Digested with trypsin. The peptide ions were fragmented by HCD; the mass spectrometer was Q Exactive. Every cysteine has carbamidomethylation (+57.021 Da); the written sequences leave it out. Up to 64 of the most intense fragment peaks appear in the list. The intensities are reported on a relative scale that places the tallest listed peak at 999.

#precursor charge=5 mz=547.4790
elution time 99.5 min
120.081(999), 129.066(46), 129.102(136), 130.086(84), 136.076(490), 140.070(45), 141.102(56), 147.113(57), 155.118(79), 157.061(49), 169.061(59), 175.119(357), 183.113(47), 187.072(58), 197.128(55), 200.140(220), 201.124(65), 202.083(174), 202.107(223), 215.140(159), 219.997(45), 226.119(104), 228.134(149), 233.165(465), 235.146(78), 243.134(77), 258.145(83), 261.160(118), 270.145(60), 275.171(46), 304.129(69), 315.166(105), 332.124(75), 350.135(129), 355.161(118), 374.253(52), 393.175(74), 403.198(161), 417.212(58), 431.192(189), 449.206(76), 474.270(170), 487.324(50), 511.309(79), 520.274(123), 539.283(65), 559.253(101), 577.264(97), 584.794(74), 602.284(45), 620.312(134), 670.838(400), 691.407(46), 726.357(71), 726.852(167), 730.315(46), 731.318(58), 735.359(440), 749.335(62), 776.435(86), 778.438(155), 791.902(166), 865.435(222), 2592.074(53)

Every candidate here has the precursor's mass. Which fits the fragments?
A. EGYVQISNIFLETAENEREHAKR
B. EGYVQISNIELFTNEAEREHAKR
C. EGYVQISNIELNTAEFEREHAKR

A, that is, EGYVQISNIFLETAENEREHAKR.

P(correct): 99%
Fragment ions: 120.081 = imm(F), 136.076 = imm(Y), 169.061 = b2-H2O+, 175.119 = y1+, 183.113 = int IS-H2O, 187.072 = b2+, 200.140 = int AK, 201.124 = int IS, 202.083 = int SN, 215.140 = int LE-CO, 228.134 = int VQ, 233.165 = int IF-CO, 243.134 = int LE, 261.160 = int IF, 315.166 = int ISN, 332.124 = b3-H2O+, 350.135 = b3+, 374.253 = y3+, 431.192 = b4-H2O+, 449.206 = b4+, 511.309 = y4+, 520.274 = y8++, 559.253 = b5-H2O+, 577.264 = b5+, 584.794 = y9++, 620.312 = y10++, 670.838 = y11++, 726.357 = y12-H2O++, 726.852 = y12-NH3++, 735.359 = y12++, 778.438 = y6-H2O+, 791.902 = y13++, 865.435 = y14++